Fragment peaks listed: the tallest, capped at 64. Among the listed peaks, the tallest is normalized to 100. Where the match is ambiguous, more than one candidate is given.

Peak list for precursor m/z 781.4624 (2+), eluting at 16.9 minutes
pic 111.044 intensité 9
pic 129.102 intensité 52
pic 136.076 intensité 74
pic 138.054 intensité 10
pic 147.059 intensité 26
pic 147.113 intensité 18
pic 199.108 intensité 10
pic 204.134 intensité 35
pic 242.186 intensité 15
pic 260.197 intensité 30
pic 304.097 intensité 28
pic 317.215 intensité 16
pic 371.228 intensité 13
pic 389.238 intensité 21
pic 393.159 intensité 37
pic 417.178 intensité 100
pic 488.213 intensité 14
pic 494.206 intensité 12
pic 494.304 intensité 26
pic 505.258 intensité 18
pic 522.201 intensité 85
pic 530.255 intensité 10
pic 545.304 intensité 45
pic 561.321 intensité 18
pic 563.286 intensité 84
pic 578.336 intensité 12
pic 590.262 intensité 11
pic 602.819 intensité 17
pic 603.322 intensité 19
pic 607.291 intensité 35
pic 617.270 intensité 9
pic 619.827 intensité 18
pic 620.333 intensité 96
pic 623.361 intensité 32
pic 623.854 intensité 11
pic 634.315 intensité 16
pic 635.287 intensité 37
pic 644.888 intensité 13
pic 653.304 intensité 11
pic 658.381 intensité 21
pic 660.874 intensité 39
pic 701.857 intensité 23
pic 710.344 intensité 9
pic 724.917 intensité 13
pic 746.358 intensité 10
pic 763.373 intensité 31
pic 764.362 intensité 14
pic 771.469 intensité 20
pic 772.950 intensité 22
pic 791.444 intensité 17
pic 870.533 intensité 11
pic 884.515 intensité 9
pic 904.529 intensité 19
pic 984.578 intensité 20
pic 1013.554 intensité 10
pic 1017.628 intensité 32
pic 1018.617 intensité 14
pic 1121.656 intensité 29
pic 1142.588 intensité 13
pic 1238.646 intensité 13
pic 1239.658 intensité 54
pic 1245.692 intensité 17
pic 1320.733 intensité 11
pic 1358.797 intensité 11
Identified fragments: 147.113 (y1) | 204.134 (y2) | 317.215 (y3) | 545.304 (y6) | 658.381 (y7) | 771.469 (y8) | 870.533 (y9) | 984.578 (y10) | 1121.656 (y11) | 561.321 (y11++) | 1320.733 (y13) | 660.874 (y13++) | 724.917 (y14++) | 242.186 (b2) | 578.336 (b5) | 791.444 (b7) | 904.529 (b8) | 1017.628 (b9) | 1245.692 (b12) | 623.361 (b12++) | 1358.797 (b13) | 129.102 (y1-H2O) | 772.950 (parent-NH3++)
Call: LKAQHNVLIGGNIGK (firm, 99%)
Precursor mass error: +0.2 ppm | Taxon: Cellulophaga lytica | Stretches of unproven order: A3-Q4, G10-N12

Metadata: The study covers Cellulophaga lytica and Pseudosulfitobacter pseudonitzschiae. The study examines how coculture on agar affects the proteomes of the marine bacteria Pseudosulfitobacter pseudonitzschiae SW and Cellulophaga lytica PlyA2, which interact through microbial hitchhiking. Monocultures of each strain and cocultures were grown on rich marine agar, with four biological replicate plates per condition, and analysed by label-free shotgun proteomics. Sample details: material: cells from agar colonies; medium: RMAR agar (1.2% agar). The peptides result from digestion with trypsin. These are HCD spectra acquired on Orbitrap Exploris 480.